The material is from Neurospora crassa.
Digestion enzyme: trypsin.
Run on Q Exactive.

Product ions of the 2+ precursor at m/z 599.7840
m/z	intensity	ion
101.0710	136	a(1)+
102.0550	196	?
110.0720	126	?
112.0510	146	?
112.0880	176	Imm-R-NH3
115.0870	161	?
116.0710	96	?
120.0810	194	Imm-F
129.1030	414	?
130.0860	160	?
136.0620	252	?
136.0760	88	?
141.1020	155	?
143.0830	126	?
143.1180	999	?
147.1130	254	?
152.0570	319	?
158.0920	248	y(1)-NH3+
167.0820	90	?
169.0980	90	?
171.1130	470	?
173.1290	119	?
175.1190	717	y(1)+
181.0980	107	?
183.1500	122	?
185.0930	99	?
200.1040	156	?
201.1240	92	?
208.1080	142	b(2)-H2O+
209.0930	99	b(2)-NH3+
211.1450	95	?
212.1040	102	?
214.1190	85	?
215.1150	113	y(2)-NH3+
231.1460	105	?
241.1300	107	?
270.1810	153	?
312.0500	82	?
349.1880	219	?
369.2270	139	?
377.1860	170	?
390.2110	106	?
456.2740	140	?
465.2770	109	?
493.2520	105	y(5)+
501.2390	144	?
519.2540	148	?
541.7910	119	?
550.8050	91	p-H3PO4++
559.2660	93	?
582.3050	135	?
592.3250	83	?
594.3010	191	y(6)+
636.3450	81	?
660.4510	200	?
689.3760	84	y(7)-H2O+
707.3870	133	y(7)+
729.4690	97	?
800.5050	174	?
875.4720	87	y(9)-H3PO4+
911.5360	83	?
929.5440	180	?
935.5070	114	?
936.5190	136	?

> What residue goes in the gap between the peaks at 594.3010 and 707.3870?
The gap comes to 113.0860. The residue that fits is leucine or isoleucine (L/I), residue mass 113.0841.

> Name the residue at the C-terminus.
Arginine (R)

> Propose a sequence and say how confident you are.
QPS(+79.97)VLTGFGGR
Conf.: very strong